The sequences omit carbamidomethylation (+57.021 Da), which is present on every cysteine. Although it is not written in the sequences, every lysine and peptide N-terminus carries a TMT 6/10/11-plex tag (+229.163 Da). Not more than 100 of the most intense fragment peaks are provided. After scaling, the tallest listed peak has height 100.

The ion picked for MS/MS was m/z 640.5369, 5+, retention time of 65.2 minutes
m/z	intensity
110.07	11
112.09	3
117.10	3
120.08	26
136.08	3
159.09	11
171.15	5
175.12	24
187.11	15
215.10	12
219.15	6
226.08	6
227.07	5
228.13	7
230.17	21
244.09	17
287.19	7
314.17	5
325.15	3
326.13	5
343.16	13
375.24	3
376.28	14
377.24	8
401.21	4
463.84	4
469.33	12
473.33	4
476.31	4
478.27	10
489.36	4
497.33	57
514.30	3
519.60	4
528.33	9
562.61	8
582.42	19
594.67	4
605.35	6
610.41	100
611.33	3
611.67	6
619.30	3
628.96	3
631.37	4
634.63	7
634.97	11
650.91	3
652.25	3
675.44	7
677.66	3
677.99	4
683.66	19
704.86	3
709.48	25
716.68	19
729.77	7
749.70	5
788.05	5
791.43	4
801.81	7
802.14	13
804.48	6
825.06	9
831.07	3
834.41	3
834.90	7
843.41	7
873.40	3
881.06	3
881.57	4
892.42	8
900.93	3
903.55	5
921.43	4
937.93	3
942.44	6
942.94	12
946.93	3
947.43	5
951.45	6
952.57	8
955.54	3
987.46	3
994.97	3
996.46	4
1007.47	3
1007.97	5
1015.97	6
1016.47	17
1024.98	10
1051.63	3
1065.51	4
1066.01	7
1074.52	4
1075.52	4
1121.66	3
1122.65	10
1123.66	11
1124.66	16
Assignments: imm(H) 110.07, imm(R-NH3) 112.09, imm(F) 120.08, y1 175.12, int(DV-CO) 187.11, int(DV) 215.10, int(VQ) 228.13, tag ion 230.17, int(QD) 244.09, b1 287.19, int(DVV) 314.17, int(VQD) 343.16, y3 401.21, a3 469.33, y7++ 478.27, b3 497.33, y4 514.30, y12+++ 519.60, y13+++ 562.61, a4 582.42, b4 610.41, y15+++ 634.63, y15+++ M+1 634.97, y16+++ 683.66, y11-NH3++ 704.86, b5 709.48, y17+++ 716.68, y18+++ 749.70, y19+++ 788.05, y13-H2O++ 834.41, y13-NH3++ 834.90, y13++ 843.41, y14-NH3++ 892.42, y14++ 900.93, y15-H2O++ 942.44, y15-NH3++ 942.94, y15++ 951.45, b7 952.57, y7 955.54, y16-H2O++ 1015.97, y16-NH3++ 1016.47, y16++ 1024.98, b8 1051.63, y17-H2O++ 1065.51, y17-NH3++ 1066.01, y17++ 1074.52
Proposed sequence: GPLLVQDVVFTDEMAHFDRERIPER
Est. probability: 0.99
Other possibilities: none
Theoretical neutral mass: 3197.6495 Da
Mass error: -0.4 ppm
Matched intensity: 67%
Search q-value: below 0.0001
Residues whose order the peaks leave open: P2-L3, M14-D18, R19-R21, P23-E24

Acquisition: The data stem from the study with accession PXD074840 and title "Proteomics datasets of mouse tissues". The material is from Mus musculus. Sample conditions: strain: C57BL/6N; sex: male and female mixed in TMT set. Protease: trypsin. Fragmentation by HCD; spectra measured on Orbitrap Exploris 240.